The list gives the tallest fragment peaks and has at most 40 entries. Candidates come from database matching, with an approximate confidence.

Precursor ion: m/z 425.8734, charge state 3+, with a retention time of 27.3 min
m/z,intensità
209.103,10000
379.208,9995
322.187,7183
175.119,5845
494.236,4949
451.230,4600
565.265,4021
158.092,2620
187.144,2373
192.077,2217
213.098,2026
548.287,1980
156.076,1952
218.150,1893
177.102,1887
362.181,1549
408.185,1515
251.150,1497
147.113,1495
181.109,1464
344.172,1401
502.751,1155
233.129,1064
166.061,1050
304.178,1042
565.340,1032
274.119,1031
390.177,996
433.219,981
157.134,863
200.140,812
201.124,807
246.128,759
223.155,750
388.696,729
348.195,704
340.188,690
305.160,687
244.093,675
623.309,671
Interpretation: AHLEPYADGFR
Probability correct: 99%
Mods: none; Molecular formula: C58H82N16O17; Calculated mass: 1274.6044 Da; Share of listed intensity explained: 64%; Bond coverage: 7 of 10; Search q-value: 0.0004; Source protein: Catalase-peroxidase (katG, A0A175WC99); Protein positions: 587-597; Measured neutral mass: 1274.598 Da; Cleavage: one end was not made by the enzyme; Residues whose order the peaks leave open: A1-H2, Y6-A7, G9-F10
Annotated peaks: 209.10 [b2] | 379.21 [y3] | 322.19 [b3] | 175.12 [y1] | 494.24 [y4] | 451.23 [b4] | 158.09 [y1-NH3] | 548.29 [b5] | 362.18 [y3-NH3] | 251.15 [int HL] | 181.11 [a2] | 304.18 [b3-H2O] | 433.22 [b4-H2O] | 223.16 [int HL-CO] | 340.19 [int LEP] | 305.16 [y2-NH3] | 244.09 [int ADG]

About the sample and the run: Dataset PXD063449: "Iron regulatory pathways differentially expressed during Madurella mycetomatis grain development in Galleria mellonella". Organism(s): Madurella mycetomatis. Recorded for this sample: strain: MM55; material: mycelia; treatment: iron limitation; time: 7 days; medium: iron-deplete yeast nitrogen base with glucose and glutamine, pH 6.5; extract: SDS lysate, FASP tryptic digest. Digestion of the proteins employed trypsin. Instrument used: Q Exactive. Fragmentation used: HCD.